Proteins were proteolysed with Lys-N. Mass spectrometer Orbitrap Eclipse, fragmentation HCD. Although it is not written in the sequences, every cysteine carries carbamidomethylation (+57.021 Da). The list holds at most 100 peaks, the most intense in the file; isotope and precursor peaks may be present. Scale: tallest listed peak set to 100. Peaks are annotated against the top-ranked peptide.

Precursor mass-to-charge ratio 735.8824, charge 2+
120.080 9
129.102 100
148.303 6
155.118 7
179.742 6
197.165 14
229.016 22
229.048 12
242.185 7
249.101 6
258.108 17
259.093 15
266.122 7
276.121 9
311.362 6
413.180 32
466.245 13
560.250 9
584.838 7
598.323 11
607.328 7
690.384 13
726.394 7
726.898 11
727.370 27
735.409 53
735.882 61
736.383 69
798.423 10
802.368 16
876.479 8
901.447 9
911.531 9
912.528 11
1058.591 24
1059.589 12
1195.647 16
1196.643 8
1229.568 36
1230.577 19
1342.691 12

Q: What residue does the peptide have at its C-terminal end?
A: E, glutamate.

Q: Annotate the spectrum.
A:
mz,ion
276.121,y2 +QE
413.180,y3 +H
560.250,y4 +F
802.368,y6 +EI
901.447,y7 +V
1229.568,y10 +AEQ
1342.691,y11 +I
242.185,b2 +KI
798.423,b7
911.531,b8 +I
1058.591,b9 +F
1195.647,b10 +H
598.323,b10^2
258.108,y2-18
259.093,y2-17
727.370,precursor-17^2
735.882,precursor^2
120.080,imm F
736.383,precursor^2+i
1059.589,b9+i
1196.643,b10+i
1230.577,y10+i

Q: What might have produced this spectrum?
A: KIAEQVEIFHQE
Estimated confidence: 99%

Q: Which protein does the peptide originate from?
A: Catenin alpha-2 (CTNNA2, P26232), residues 682 to 693.